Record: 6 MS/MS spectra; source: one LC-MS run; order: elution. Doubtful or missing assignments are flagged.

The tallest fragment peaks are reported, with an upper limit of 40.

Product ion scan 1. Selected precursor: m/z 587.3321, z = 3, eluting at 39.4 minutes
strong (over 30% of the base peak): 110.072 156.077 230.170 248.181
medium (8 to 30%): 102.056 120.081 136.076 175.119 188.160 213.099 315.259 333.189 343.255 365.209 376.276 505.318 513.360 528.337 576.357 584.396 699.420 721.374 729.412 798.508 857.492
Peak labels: no ion series assigned
ID: none found

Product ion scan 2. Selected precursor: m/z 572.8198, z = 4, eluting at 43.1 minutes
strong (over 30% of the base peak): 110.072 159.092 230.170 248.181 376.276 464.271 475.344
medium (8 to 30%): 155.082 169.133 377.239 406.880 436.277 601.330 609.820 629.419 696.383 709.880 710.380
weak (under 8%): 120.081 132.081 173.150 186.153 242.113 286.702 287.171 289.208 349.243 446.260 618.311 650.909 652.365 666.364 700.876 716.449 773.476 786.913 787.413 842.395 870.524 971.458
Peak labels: no ion series assigned
ID: no peptide assigned

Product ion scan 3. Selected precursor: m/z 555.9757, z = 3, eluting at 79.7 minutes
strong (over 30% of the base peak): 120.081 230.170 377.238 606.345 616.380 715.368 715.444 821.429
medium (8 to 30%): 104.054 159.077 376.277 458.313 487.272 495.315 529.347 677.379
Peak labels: no ion series assigned
ID: unassigned

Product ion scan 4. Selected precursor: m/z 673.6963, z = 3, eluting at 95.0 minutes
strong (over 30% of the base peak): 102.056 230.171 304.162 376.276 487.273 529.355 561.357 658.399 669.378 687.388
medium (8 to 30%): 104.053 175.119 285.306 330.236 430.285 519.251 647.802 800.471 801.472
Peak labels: no ion series assigned
ID: unassigned

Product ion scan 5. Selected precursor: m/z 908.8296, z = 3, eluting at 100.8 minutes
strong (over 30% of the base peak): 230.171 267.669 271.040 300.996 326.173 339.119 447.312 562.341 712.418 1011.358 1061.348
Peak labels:
* 230.171 = whole tag
* 326.173 = PVE internal
* 447.312 = y2
* 562.341 = y3
* 712.418 = b6
ID: [TMT6plex]-ASGPGLTTGLSASFPVEFTIDAK[TMT6plex]
Confidence: 0.60
Competing matches: something unlisted (confidence 0.40)

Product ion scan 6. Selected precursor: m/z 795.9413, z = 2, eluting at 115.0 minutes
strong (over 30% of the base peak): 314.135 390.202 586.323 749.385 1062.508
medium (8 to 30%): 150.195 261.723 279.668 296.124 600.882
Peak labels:
* 390.202 = b1
* 586.323 = b3
* 749.385 = b4
ID: [TMT6plex]-C[Carbamidomethyl]VPYAVIEGVVR
Confidence: 0.25
Competing matches: something unlisted (confidence 0.75)

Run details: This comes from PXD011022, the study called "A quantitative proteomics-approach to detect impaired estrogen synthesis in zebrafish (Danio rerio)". The sample was taken from Danio rerio. Zebrafish were exposed for 21 days to the aromatase inhibitor fadrozole at 0, 0.1, 1 and 10 µg/L in a fish short-term reproduction assay to link aromatase inhibition with reproductive effects. Liver and gonad proteomes of each sex were quantified by TMT-6plex, with the dose groups and replicates pooled into one multiplexed run per tissue. Tissue homogenized in urea/thiourea/CHAPS/TEAB; TCEP reduction, iodoacetamide alkylation, overnight trypsin digestion; TMT-6plex labelling and pooling; nanoLC gradient 5–95% acetonitrile, data-dependent acquisition on Q Exactive. Conditions of this sample: material: liver; time: 21 days exposure. Cleaved with trypsin. Which instrument? Q Exactive.